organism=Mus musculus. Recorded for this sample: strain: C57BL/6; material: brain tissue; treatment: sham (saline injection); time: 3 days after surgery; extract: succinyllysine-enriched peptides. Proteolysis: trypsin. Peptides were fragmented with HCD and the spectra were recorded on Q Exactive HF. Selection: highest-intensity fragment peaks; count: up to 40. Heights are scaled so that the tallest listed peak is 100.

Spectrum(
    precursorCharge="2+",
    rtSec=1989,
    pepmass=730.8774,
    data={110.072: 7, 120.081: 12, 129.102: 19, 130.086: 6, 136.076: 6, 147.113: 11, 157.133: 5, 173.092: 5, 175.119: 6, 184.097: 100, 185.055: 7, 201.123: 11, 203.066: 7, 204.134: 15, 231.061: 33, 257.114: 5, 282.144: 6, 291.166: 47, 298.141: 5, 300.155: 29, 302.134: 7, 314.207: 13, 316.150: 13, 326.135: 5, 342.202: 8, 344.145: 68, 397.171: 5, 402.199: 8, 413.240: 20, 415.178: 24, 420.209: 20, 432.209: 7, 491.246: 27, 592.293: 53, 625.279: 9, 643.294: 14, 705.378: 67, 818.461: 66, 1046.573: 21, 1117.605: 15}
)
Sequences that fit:
1. DDLAK[Succinyl]IITAESGK	90%
Modifications: succinylation on K5; Elemental formula: C62H105N15O25; Bond coverage: 11 of 12; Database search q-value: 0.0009; Observed mass: 1459.740 Da; Residues whose order the peaks leave open: none
Identified fragments: y1-18 (129.102); y1-17 (130.086); y1 (147.113); int. TA (173.092); a2 (203.066); y2 (204.134); b2 (231.061); y3 (291.166); int. AK[Succinyl] (300.155); int. TAE (302.134); int. K[Succinyl]I-28 (314.207); a3 (316.150); b3-18 (326.135); int. K[Succinyl]I (342.202); b3 (344.145); b4-18 (397.171); y4-18 (402.199); int. LAK[Succinyl] (413.240); b4 (415.178); y4 (420.209); y5 (491.246); y6 (592.293); b5-18 (625.279); b5 (643.294); y7 (705.378); y8 (818.461); y9 (1046.573); y10 (1117.605)